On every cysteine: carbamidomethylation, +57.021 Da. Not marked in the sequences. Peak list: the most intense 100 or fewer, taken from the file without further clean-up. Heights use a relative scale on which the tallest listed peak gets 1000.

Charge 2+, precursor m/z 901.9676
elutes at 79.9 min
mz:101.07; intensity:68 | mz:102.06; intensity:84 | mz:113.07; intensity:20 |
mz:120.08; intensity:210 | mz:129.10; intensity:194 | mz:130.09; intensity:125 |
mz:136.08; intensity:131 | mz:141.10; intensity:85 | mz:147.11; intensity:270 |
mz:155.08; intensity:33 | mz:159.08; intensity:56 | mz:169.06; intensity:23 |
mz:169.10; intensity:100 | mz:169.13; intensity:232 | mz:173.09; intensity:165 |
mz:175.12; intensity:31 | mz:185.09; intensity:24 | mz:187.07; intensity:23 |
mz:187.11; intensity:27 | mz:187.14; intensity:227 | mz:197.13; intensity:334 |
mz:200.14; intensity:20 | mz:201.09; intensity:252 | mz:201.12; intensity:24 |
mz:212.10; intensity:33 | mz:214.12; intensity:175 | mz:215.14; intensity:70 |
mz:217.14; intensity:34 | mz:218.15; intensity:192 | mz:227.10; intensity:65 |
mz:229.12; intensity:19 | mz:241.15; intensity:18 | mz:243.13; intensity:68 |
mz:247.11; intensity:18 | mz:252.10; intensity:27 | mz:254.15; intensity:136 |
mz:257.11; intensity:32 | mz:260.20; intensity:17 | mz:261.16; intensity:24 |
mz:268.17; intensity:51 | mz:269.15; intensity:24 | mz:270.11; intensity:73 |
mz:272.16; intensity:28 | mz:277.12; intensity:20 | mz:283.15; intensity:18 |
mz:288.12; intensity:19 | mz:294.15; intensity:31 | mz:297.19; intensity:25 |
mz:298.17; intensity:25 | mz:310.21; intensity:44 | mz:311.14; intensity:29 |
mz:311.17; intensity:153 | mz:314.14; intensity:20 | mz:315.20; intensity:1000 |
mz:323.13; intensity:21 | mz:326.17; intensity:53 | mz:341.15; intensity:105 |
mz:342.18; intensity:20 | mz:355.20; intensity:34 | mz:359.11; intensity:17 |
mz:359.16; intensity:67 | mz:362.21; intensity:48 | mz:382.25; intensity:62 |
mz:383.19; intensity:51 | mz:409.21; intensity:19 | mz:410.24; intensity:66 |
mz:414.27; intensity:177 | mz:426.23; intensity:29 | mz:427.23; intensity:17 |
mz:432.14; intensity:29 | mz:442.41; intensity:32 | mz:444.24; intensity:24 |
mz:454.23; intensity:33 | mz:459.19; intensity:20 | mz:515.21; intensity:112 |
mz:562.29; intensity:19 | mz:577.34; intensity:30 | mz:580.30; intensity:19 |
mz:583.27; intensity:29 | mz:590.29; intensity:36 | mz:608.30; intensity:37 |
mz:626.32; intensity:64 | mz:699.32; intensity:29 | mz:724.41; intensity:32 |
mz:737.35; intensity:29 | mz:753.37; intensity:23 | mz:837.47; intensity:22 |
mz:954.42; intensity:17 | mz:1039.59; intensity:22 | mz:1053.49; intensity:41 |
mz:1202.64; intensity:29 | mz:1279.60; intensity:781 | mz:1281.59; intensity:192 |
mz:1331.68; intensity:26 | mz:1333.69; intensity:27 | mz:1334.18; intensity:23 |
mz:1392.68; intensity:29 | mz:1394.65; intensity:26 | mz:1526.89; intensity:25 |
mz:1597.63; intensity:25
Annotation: {"147.11": "y1 +K", "218.15": "y2 +A", "315.20": "y3 +P", "414.27": "y4 +V", "577.34": "y5 +Y", "724.41": "y6 +F", "1039.59": "y9 +TTL", "1202.64": "y10 +Y", "1331.68": "y11 +E", "201.09": "b2 +AE", "359.16": "b4 +GT", "129.10": "y1-H2O", "130.09": "y1-NH3", "200.14": "y2-H2O", "201.12": "y2-NH3", "297.19": "y3-H2O", "298.17": "y3-NH3", "341.15": "b4-H2O", "454.23": "b5-H2O", "583.27": "b6-H2O", "173.09": "a2", "254.15": "internal GTL-H2O", "268.17": "internal VPA", "270.11": "internal EGT-H2O", "272.16": "internal GTL", "288.12": "internal EGT", "362.21": "internal TLF", "102.06": "immonium E", "120.08": "immonium F", "136.08": "immonium Y"}
Top hit: AEGTLEYTTLFYVPAK
Chance of being right: 0.99
Alternatives: nothing close
Molecular formula: C85H127N17O26; Mass error: +3.8 ppm; Matched intensity: 46%; Backbone bonds with an ion: 11 of 15; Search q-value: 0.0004; From protein: Chaperone protein HtpG (htpG, A0AA87NRT2); Protein positions: 282-297; Precursor neutral mass: 1801.921 Da; Residues whose order the peaks leave open: A1-E2, G3-T4, T8-L10

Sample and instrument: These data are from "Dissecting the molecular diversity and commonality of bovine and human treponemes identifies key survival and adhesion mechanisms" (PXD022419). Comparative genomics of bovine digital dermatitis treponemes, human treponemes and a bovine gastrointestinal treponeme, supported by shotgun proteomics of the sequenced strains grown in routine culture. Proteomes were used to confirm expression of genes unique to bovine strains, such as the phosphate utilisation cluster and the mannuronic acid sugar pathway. Experimental condition: organism: Treponema sp. T19; material: cell pellet. Proteins were proteolysed with trypsin. Tandem mass spectra were obtained on Q Exactive.